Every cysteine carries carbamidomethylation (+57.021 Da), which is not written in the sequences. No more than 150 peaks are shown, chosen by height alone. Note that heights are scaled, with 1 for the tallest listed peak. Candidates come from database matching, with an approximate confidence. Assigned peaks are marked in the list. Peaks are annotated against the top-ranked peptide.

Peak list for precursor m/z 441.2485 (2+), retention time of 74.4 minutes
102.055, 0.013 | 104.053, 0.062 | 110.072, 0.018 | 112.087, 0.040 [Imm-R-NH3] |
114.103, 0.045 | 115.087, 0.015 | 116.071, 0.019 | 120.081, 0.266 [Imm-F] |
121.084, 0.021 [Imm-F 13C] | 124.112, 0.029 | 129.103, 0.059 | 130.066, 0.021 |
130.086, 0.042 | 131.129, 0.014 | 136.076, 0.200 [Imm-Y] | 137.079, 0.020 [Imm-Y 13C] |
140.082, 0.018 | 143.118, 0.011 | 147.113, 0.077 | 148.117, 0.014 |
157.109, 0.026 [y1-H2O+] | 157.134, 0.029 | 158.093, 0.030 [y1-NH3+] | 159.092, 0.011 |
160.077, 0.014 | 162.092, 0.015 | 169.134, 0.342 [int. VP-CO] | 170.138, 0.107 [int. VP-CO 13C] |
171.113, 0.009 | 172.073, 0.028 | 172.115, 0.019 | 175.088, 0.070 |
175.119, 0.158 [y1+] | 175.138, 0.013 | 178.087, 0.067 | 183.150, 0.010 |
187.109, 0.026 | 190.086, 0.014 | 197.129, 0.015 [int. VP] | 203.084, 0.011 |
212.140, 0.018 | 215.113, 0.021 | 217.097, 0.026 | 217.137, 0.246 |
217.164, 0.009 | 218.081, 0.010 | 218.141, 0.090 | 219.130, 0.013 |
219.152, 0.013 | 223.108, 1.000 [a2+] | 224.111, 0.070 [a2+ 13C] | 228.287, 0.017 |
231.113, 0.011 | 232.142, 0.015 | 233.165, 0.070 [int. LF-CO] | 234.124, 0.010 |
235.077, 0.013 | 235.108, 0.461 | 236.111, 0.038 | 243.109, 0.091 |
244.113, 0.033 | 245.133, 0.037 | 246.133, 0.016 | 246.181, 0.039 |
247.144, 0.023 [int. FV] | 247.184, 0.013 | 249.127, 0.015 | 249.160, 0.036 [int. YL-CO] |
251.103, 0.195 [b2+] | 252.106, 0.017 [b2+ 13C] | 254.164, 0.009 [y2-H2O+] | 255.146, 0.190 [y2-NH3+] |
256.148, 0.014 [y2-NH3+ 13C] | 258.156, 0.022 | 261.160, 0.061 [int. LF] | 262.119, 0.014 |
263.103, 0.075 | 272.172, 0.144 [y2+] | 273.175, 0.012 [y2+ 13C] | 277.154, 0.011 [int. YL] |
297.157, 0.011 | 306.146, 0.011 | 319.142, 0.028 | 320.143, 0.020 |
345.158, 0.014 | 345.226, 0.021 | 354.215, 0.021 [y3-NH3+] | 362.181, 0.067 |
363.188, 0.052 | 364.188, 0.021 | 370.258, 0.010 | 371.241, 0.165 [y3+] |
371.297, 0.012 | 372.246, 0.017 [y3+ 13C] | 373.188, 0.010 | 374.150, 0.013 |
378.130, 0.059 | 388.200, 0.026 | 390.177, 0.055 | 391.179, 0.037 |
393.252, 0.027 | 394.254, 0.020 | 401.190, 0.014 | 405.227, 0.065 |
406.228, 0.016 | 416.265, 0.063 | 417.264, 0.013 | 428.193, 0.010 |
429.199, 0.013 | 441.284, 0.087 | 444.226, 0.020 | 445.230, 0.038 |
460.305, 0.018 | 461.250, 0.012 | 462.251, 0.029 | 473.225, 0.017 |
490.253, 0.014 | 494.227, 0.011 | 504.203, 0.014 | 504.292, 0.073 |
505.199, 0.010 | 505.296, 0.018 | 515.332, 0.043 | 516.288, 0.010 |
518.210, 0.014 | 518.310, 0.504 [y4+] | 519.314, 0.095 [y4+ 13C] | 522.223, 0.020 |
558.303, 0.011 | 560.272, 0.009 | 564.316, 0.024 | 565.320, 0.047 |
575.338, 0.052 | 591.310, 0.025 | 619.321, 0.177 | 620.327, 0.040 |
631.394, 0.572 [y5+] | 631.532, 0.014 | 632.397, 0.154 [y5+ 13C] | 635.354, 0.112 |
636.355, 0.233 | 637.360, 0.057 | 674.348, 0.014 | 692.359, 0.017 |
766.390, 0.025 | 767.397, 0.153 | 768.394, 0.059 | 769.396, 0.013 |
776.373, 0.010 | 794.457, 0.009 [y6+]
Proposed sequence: SYLFVPR [very strong, 99%]
Modified residues: none | Formula: C43H64N10O10 | Monoisotopic mass: 880.4807 Da | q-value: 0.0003 | Protein: Xaa-Pro dipeptidase (A0A8R2M4C2) | Protein positions: 140-146 | Order not shown by the fragments: none

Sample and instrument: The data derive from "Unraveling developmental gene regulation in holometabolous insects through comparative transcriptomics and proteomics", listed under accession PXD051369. Organism(s): Bombyx mori. Conditions of this sample: material: whole animal; time: pupa, day 3 post-pupation; stage: pupa. Protease: trypsin. Setup: Orbitrap Exploris 480, HCD.